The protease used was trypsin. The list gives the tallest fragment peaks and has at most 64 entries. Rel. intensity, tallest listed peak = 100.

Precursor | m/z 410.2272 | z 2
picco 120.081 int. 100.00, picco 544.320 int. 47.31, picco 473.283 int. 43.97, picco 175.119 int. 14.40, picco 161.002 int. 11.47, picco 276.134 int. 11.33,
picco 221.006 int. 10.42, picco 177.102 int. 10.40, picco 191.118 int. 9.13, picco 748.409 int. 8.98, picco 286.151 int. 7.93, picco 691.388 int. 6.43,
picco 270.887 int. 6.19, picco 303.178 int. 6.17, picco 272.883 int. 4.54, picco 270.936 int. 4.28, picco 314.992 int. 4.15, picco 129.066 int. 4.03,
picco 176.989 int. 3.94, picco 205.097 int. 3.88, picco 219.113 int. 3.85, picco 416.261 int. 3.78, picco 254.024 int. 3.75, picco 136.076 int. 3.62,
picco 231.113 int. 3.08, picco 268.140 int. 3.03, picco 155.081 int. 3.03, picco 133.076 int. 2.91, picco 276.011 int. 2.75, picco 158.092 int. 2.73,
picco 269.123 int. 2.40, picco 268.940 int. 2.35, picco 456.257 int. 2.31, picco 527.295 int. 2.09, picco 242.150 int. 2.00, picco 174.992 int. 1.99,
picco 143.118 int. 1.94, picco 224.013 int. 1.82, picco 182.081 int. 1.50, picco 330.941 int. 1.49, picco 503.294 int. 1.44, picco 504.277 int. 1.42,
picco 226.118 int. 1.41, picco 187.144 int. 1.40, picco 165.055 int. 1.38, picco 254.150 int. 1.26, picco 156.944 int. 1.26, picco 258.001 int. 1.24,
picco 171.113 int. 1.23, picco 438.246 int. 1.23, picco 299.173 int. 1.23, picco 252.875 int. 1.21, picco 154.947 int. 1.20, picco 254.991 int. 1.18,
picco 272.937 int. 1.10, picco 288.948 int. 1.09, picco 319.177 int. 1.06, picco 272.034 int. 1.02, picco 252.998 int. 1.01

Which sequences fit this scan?
- AGFAGIQR	firm, 99%

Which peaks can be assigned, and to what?
| m/z | ion |
|---|---|
| 120.081 | immonium F |
| 129.066 | b2 |
| 143.118 | int. GI-CO |
| 158.092 | y1-NH3 |
| 171.113 | int. GI |
| 175.119 | y1 |
| 177.102 | int. GF-CO |
| 191.118 | int. FA-CO |
| 205.097 | int. GF |
| 219.113 | int. FA |
| 242.150 | int. IQ |
| 276.134 | b3 |
| 286.151 | y2-NH3 |
| 299.173 | int. GIQ |
| 303.178 | y2 |
| 416.261 | y3 |
| 456.257 | y4-NH3 |
| 473.283 | y4 |
| 527.295 | y5-NH3 |
| 544.320 | y5 |
| 691.388 | y6 |
| 748.409 | y7 |

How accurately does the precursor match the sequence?
The calculated m/z equals 410.2272; accordingly, the error equals 0.0 ppm.

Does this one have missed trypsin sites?
Count: 0.

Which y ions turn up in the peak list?
y1, y2, y3, y4, y5, y6 and y7.

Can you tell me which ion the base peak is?
At m/z 120.081: immonium F, corresponding to the immonium ion of phenylalanine.